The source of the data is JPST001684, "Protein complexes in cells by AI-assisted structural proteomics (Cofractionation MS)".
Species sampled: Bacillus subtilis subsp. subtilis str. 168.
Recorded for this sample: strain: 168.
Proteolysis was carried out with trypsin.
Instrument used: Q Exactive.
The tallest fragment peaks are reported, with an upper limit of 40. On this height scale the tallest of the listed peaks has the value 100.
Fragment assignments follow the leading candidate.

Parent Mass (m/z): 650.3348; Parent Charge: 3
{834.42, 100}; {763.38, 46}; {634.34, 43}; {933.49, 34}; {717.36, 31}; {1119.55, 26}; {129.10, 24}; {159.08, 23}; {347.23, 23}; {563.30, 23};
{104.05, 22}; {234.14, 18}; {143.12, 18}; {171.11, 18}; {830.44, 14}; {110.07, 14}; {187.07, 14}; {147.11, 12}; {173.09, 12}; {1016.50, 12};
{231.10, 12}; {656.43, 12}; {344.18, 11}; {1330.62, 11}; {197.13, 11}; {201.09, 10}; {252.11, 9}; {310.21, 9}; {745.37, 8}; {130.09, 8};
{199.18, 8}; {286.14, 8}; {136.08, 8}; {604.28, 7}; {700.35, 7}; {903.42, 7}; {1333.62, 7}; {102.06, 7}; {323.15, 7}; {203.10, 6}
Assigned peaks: 102.06 Imm-E, 104.05 Imm-M, 129.10 y1-18, 130.09 y1-17, 143.12 internal-AV-28, 147.11 y1, 159.08 internal-AS, 171.11 internal-AV, 173.09 internal-AE-28, 187.07 internal-N[Deamidated]A, 201.09 internal-AE, 203.10 internal-TE-28, 231.10 internal-TE, 234.14 y2, 286.14 internal-N[Deamidated]AV, 344.18 internal-TEL, 347.23 y3, 563.30 y5, 604.28 b5, 634.34 y6, 717.36 b6, 745.37 y7-18, 763.38 y7, 830.44 b7, 834.42 y8, 933.49 y9, 1016.50 b9, 1119.55 y11
Top hit: MNKTELIN[Deamidated]AVAEASELSK
Confidence in the match: very likely
Other candidates: none close
PTMs: deamidation on N8
Molecular formula: C82H141N21O31S
Calculated mass: 1947.9823 Da
Precursor mass error: +0.1 ppm
Share of listed intensity explained: 85%
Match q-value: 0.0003
Taxon: Bacillus subtilis
Measured neutral mass: 1947.983 Da
Residues the ladder does not order: M1-E5, N8-A9, S14-E15